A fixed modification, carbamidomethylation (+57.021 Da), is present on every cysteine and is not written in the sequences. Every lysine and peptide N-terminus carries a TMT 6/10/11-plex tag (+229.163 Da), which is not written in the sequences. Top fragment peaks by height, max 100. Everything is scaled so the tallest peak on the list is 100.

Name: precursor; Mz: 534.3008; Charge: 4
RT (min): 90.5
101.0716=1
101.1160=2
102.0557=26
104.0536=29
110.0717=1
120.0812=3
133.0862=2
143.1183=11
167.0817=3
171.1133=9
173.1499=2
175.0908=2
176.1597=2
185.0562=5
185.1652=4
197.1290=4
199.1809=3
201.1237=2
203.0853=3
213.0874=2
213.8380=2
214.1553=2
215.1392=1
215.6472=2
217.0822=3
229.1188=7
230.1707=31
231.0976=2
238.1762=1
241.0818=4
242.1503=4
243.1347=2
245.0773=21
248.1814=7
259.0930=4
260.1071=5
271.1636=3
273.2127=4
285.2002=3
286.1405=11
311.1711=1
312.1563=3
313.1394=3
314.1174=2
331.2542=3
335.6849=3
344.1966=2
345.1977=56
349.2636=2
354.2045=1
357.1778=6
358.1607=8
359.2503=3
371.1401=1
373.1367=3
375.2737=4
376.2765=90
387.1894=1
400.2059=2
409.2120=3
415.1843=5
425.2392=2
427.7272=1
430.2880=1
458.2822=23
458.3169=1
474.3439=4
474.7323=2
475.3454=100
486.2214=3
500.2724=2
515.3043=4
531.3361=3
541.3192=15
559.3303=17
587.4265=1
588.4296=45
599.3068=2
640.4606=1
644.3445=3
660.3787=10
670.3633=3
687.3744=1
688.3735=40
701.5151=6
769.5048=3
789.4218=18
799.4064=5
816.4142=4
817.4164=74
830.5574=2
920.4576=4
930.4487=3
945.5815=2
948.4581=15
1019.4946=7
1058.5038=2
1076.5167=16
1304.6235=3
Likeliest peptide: N(+0.98)LTEEMAGLDEIIVK (99%)
Chemical formula: C88[13C]8H162N18[15N]2O31S
Monoisotopic mass: 2133.1645 Da
Error: +4.5 ppm
Share of listed intensity explained: 87%
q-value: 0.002
From protein: Myosin-7 (Myh7, Q91Z83)
Peak labels: y2 (475.3454), y1 (376.2765), b5 (817.4164), b1 (345.1977), y3 (588.4296), b4 (688.3735), intact tag (230.1707), imm. M (104.0536), imm. E (102.0557), b2 (458.2822), int. DE (245.0773), a5 (789.4218), b3 (559.3303), b8 (1076.5167), b6 (948.4581), b3-H2O (541.3192), int. GLD (286.1405), int. GL-CO (143.1183), a4 (660.3787), int. GL (171.1133), int. LDE (358.1607), b7 (1019.4946), int. LD (229.1188), int. AGLD (357.1778), y4 (701.5151), b5-H2O (799.4064), int. GLDE (415.1843), int. MAG (260.1071), a6 (920.4576), int. AGL (242.1503), int. EE-H2O (241.0818), int. LT-H2O (197.1290), int. EE (259.0930), b6-H2O (930.4487), int. DE-CO (217.0822), b4-H2O (670.3633), int. MA (203.0853), a3 (531.3361), y1-NH3 (359.2503), b10 (1304.6235), b8-H2O (1058.5038), y6 (945.5815), y5 (830.5574), int. TE-H2O (213.0874), int. LD-CO (201.1237), int. TE (231.0976), int. EI (243.1347), int. MA-CO (175.0908), y2 2+ (238.1762), a2 (430.2880), int. LT (215.1392), y2-NH3 (458.3169)

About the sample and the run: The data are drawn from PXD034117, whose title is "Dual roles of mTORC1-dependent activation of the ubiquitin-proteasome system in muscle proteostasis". Species of origin: Mus musculus. Experimental condition: material: skeletal muscle. The sample was digested using trypsin. Run on Q Exactive HF.